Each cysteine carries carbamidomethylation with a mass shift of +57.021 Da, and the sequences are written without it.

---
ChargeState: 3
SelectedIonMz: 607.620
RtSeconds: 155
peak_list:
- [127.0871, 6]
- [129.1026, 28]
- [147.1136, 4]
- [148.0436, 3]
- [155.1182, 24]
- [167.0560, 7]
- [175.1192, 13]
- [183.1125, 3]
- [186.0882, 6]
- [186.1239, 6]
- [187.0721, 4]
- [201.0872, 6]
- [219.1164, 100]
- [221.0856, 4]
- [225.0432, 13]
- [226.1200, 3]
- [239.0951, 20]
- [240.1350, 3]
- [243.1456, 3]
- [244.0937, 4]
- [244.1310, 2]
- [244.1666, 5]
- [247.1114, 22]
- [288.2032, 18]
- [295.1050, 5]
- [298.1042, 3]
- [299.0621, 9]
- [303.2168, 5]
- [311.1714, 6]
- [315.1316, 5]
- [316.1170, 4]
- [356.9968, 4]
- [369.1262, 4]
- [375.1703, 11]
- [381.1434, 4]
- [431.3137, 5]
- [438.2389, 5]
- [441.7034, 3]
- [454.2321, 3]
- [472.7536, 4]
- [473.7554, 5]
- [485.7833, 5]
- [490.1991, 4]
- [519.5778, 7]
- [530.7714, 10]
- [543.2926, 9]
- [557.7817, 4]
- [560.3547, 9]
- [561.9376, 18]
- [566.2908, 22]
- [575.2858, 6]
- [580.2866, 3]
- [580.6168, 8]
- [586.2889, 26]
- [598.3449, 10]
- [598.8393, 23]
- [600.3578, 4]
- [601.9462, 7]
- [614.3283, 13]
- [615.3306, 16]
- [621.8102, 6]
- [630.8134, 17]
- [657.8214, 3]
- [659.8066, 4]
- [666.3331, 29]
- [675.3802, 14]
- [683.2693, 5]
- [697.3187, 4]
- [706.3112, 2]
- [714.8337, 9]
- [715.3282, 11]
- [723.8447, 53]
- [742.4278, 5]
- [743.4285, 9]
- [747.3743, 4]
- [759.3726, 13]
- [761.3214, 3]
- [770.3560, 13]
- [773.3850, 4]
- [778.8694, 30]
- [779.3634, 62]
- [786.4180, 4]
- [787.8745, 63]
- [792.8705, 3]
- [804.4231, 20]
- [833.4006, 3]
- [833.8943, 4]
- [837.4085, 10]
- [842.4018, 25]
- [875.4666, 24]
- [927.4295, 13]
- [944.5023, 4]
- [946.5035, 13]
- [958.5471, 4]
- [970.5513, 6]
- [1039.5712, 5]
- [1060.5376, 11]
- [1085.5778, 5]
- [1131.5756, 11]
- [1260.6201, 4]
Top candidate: M(ox)VQDAEANAAEDEKRK - 99%
Chemical formula: C72H121N23O30S | Monoisotopic mass: 1819.8370 Da | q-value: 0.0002 | Neutral mass: 1819.838 Da | Residues the ladder does not order: none
Marked peaks: 219.1164 a2, 787.8745 y14^2, 779.3634 y14-NH3^2, 723.8447 y13^2, 778.8694 y14-H2O^2, 666.3331 y12^2, 129.1026 y1-H2O, 586.2889 parent-CH4SO^3, 875.4666 y7, 247.1114 b2, 566.2908 y10^2, 804.4231 y6, 630.8134 y11^2, 675.3802 y5, 946.5035 y8, 1060.5376 y9, 1131.5756 y10, 375.1703 b3, 715.3282 y13-NH3^2, 837.4085 y15^2, 530.7714 y9^2, 714.8337 y13-H2O^2, 560.3547 y4, 601.9462 parent-NH3^3, 621.8102 y11-H2O^2, 201.0872 AE internal, 311.1714 b3-CH4SO, 186.0882 AN internal, 315.1316 QDA internal, 473.7554 y8^2, 303.2168 y2, 438.2389 y7^2, 431.3137 y3, 786.4180 y6-H2O, 147.1136 y1, 244.0937 QD internal, 187.0721 DA internal, 1260.6201 y11, 697.3187 b7-CH4SO, 316.1170 DAE internal, 490.1991 b4, 557.7817 y10-NH3^2, 761.3214 b7, 657.8214 y12-NH3^2, 298.1042 DAE-H2O internal, 183.1125 b2-CH4SO

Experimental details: Cleaved with trypsin. Fragmentation | HCD.